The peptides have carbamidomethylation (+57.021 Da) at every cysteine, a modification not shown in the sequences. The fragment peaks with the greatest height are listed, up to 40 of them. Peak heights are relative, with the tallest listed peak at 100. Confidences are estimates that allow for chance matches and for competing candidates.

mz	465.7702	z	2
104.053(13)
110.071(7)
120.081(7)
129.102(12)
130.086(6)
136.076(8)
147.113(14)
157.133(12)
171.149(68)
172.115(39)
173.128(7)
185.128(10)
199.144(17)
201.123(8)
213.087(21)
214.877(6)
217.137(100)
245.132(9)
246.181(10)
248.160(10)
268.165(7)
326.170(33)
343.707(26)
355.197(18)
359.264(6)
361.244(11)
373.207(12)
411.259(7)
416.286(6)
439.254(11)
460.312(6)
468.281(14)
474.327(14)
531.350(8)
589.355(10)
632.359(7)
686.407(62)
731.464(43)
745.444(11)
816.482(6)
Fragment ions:
104.053 immonium M
129.102 y1-H2O
130.086 y1-NH3
147.113 y1
217.137 a2
245.132 b2
248.160 y2
326.170 int(LPD)
343.707 y6^2
361.244 y3
439.254 int(LPDI)
474.327 y4
589.355 y5
686.407 y6
Proposed sequence: MLPDILTK
Confidence in the match: 0.99
Modifications: none
Chemical formula: C42H75N9O12S
Calculated mass: 929.5256 Da
Precursor mass error: +0.3 ppm
Cleavages seen: 6 of 7
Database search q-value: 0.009
Order not fixed by the main ion series: M1-L2
Apparently also in the isolation window: VVSLATIVK/2 at m/z 465.31, with b2 199.144, y2 246.181, y3 359.264, y4 460.312, y5 531.350, y7 731.464

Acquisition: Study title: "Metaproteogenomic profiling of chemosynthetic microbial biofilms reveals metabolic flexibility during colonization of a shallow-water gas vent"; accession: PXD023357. Recorded for this sample: organism: microbial mat metagenome (Epsilon- and Gammaproteobacteria); material: filamentous microbial biofilm; setting: shallow-water marine gas vent, about 3 m depth; extract: total protein, Laemmli buffer and urea, in-gel trypsin digest; method: label-free nanoLC-MS/MS, C18, Q Exactive HF, data-dependent acquisition. The protease used was trypsin.